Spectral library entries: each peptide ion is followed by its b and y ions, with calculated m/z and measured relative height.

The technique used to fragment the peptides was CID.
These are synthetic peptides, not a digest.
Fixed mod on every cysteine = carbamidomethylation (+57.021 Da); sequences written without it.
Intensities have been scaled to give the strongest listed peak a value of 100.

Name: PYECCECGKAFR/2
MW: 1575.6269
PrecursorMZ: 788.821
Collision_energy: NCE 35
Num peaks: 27
261.12 14 b2+
322.19 15 y2+
390.17 20 b3+
393.22 46 y3+
434.21 1 y7++
514.23 9 y8++
521.32 14 y4+
550.20 12 b4+
578.34 35 y5+
594.24 19 y9++
628.23 8 b10++
658.76 97 y10++
701.76 4 b11++
710.23 10 b5+
738.37 51 y6+
740.29 100 y11++
839.27 12 b6+
867.41 31 y7+
999.30 7 b7+
1027.44 45 y8+
1056.32 3 b8+
1184.42 34 b9+
1187.48 56 y9+
1255.45 6 b10+
1316.52 35 y10+
1402.52 15 b11+
1479.58 2 y11+

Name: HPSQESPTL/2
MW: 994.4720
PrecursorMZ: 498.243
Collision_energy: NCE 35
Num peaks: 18
233.15 3 y2+
235.12 12 b2+
290.13 1 b5++
322.15 1 b3+
330.20 86 y3+
333.65 1 b6++
382.17 5 b7++
417.23 17 y4+
432.70 53 b8++
450.21 3 b4+
546.28 2 y5+
579.25 19 b5+
666.28 100 b6+
674.34 1 y6+
761.37 5 y7+
763.34 2 b7+
858.42 1 y8+
864.38 36 b8+

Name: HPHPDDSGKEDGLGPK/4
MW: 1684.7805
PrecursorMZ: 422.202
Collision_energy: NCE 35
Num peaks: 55
147.11 3 y1+
151.10 1 y3++
157.08 1 b4+++
186.59 6 b3++
195.42 3 b5+++
207.64 3 y4++
235.12 81 b2+
236.15 11 y5++
244.17 6 y2+
262.78 1 b7+++
292.63 21 b5++
293.66 2 y6++
301.19 31 y3+
324.48 2 b9+++
350.15 22 b6++
358.18 5 y7++
367.50 13 b10+++
368.18 13 y11+++
372.18 52 b3+
406.53 37 y12+++
414.27 6 y4+
422.17 1 b8++
422.23 1 y8++
424.85 1 b12+++
450.74 6 y9++
462.54 3 b13+++
471.29 30 y5+
481.55 5 b14+++
484.56 18 y14+++
486.22 14 b9++
494.26 62 y10++
513.90 2 b15+++
550.74 3 b10++
551.77 51 y11++
584.26 3 b5+
586.32 29 y6+
608.25 1 b11++
609.29 43 y12++
636.77 4 b12++
657.81 100 y13++
693.31 4 b13++
699.28 2 b6+
715.36 22 y7+
721.82 14 b14++
726.34 3 y14++
770.34 1 b15++
786.32 2 b7+
843.34 4 b8+
843.46 4 y8+
900.48 1 y9+
971.43 1 b9+
987.51 1 y10+
1100.48 1 b10+
1102.54 1 y11+
1217.56 1 y12+